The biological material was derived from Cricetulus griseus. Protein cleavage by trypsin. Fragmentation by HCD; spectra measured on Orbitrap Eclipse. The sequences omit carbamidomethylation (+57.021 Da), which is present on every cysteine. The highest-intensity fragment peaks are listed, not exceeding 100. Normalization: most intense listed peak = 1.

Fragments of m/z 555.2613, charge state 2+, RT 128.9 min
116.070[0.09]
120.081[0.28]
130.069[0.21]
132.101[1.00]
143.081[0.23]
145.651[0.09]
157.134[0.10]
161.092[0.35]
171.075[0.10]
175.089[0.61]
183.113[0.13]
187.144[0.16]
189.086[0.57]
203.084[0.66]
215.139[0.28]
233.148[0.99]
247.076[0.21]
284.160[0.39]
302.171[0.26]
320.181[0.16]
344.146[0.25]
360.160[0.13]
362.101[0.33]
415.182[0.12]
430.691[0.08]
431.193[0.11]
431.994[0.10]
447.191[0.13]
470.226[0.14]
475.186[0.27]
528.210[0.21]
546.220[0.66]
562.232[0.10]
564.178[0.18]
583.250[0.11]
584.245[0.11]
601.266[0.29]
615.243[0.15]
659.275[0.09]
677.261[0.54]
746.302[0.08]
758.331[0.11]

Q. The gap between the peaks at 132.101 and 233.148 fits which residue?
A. The peaks are 101.047 apart, matching threonine (T) with residue mass 101.048.

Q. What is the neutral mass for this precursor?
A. 1108.508 Da, the result of (m/z minus 1.00728) times 2.

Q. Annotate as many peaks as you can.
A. [(132.101, "y1 +L"), (233.148, "y2 +T"), (320.181, "y3 +S"), (203.084, "b2 +MA"), (431.193, "b4 +LD"), (546.220, "b5 +D"), (677.261, "b6 +M"), (215.139, "y2-18"), (302.171, "y3-18"), (528.210, "b5-18"), (175.089, "a2"), (161.092, "internal ST-28"), (171.075, "internal ST-18"), (189.086, "internal ST"), (247.076, "internal DM"), (344.146, "internal LDD"), (360.160, "internal DMI"), (362.101, "internal DDM"), (415.182, "internal ALDD"), (447.191, "internal DMIS"), (475.186, "internal LDDM")]

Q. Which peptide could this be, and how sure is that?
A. MALDDMISTL (high, 99%)

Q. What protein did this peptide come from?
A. T-complex protein 1 subunit gamma (Cct3, G3HG83), residues 128 to 137.

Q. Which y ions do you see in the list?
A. y1, y2 and y3.

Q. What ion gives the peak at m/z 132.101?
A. The signal at m/z 132.101 corresponds to y1, namely the last residue (L), charge 1+.